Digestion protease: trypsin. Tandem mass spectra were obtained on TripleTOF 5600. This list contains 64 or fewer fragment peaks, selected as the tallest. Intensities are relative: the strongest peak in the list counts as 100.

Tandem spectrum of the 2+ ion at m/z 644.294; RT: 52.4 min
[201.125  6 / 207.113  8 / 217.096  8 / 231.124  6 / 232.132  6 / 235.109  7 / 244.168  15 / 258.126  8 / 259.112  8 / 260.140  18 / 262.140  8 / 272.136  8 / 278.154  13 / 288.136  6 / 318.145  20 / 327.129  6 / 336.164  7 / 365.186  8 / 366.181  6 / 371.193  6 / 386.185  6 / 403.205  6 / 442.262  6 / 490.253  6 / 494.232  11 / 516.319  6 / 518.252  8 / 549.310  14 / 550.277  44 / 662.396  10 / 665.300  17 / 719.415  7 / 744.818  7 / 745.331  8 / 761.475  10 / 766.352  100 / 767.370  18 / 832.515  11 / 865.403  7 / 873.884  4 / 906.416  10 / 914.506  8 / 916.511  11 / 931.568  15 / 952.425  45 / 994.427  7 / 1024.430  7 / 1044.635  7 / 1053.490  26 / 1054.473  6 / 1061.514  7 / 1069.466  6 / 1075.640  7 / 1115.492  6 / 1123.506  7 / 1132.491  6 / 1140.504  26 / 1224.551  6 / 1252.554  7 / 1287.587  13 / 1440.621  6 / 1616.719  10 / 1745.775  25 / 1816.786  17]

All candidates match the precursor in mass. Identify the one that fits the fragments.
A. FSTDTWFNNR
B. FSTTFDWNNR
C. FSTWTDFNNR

C. Matched b and y ion counts: 6 for A, 5 for B and 8 for C.

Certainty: 0.99
Labelled peaks: 207.113 = a2+, 217.096 = b2-H2O+, 235.109 = b2+, 260.140 = internal TW-CO, 272.136 = y2-NH3+, 288.136 = internal TW, 318.145 = b3-H2O+, 386.185 = y3-NH3+, 403.205 = y3+, 550.277 = y4+, 665.300 = y5+, 766.352 = y6+, 952.425 = y7+, 1053.490 = y8+, 1140.504 = y9+, 1287.587 = precursor+